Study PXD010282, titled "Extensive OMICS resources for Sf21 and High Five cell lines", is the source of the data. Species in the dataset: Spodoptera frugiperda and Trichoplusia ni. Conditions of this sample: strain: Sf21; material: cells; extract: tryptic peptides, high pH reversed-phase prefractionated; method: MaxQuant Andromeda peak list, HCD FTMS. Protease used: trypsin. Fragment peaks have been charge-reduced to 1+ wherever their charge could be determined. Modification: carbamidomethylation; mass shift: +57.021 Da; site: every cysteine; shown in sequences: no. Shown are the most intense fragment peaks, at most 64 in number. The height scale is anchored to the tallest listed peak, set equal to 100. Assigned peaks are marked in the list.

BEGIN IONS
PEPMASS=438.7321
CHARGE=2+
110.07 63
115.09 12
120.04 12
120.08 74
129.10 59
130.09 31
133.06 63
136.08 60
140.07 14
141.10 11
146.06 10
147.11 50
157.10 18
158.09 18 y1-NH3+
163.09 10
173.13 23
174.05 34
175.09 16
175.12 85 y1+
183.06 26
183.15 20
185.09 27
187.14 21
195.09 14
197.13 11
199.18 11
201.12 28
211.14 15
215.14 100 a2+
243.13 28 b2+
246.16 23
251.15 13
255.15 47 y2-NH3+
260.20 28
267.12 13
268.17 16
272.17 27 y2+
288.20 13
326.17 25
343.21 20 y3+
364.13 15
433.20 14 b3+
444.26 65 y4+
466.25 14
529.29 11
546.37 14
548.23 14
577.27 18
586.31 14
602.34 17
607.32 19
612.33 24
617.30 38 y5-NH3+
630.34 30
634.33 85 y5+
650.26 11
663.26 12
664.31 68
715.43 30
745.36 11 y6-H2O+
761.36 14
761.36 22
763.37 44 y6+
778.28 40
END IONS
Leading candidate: LEW(+3.99)TAPR 90%
Monoisotopic mass: 875.4501 Da
Bond coverage: 6 of 6
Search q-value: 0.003
Observed mass: 875.450 Da